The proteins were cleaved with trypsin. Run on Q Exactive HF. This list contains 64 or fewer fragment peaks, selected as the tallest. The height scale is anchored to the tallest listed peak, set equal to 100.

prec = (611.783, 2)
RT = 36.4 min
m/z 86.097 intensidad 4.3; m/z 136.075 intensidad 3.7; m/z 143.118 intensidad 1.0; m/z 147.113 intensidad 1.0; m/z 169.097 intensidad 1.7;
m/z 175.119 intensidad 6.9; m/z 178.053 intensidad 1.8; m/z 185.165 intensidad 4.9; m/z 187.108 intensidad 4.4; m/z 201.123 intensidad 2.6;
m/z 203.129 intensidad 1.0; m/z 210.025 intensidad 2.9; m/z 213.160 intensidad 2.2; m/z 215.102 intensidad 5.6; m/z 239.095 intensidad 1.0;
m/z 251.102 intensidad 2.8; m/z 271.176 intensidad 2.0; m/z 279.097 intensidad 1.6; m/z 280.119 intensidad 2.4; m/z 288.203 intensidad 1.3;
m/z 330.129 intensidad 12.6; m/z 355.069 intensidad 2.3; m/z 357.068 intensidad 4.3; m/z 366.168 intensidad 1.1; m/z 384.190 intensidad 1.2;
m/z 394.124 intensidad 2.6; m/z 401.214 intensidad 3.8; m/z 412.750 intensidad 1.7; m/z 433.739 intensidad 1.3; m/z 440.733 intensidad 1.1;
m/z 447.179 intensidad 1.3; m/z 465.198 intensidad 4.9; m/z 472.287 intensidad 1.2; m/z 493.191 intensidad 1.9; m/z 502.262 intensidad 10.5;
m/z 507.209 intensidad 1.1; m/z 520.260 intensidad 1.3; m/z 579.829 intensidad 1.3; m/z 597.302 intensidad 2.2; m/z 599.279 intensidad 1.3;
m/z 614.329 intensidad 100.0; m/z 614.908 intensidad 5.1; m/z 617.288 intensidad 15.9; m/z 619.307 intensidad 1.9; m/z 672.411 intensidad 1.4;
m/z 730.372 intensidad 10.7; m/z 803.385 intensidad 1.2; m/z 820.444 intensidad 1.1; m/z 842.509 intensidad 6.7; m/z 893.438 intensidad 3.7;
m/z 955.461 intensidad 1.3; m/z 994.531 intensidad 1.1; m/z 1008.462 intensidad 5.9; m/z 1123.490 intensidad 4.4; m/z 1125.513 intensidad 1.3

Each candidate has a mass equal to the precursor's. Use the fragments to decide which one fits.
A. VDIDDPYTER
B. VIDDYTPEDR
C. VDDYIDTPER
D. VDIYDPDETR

Chosen: C (VDDYIDTPER). In terms of matched b and y ions, the counts are 4 for A, 4 for B, 11 for C and 5 for D.

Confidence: 99%
Explained peaks: 86.10 Imm-L/I, 136.08 Imm-Y, 175.12 y1, 187.11 a2, 215.10 b2, 330.13 b3, 384.19 y3-NH3, 394.12 int(DDY), 401.21 y3, 465.20 a4, 493.19 b4, 502.26 y4, 507.21 int(DDYI), 599.28 y5-H2O, 617.29 y5, 730.37 y6, 893.44 y7, 1008.46 y8, 1123.49 y9